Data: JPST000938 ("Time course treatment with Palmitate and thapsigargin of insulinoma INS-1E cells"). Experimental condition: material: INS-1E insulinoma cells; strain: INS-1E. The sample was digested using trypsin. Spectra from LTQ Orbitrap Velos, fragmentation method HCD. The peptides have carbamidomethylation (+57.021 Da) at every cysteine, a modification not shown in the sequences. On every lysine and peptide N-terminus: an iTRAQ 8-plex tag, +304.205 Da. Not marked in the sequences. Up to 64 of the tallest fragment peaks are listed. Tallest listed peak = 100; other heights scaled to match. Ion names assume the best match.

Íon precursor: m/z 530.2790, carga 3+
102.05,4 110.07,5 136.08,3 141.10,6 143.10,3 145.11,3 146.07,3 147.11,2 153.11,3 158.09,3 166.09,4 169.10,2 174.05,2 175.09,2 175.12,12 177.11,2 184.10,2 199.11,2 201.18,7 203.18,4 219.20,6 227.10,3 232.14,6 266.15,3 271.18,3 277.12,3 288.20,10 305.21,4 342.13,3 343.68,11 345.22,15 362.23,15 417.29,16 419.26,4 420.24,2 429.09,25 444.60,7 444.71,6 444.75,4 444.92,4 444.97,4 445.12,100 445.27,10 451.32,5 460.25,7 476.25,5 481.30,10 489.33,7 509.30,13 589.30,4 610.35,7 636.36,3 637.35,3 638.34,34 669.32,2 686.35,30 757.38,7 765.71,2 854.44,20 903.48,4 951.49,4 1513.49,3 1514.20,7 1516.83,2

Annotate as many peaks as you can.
[(175.12, "y1"), (232.14, "y2"), (345.22, "y3"), (460.25, "y4"), (589.30, "y5"), (686.35, "y6"), (343.68, "y6 2+"), (757.38, "y7"), (854.44, "y8"), (951.49, "y9"), (476.25, "y9 2+"), (362.23, "b1"), (509.30, "b2"), (638.34, "b3"), (903.48, "b6"), (158.09, "y1-NH3"), (669.32, "y6-NH3"), (481.30, "a2"), (610.35, "a3"), (141.10, "int. PA-CO"), (169.10, "int. PA"), (199.11, "int. EP-CO"), (227.10, "int. EP"), (266.15, "int. PPA"), (277.12, "int. FE"), (342.13, "int. PED"), (102.05, "imm E"), (305.21, "cleaved tag")]

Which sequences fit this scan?
1. GFEPPAPEDLGR [99%]

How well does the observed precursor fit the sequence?
Against the calculated m/z of 530.2806, the error is -3.0 ppm.

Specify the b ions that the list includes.
b1, b2, b3 and b6.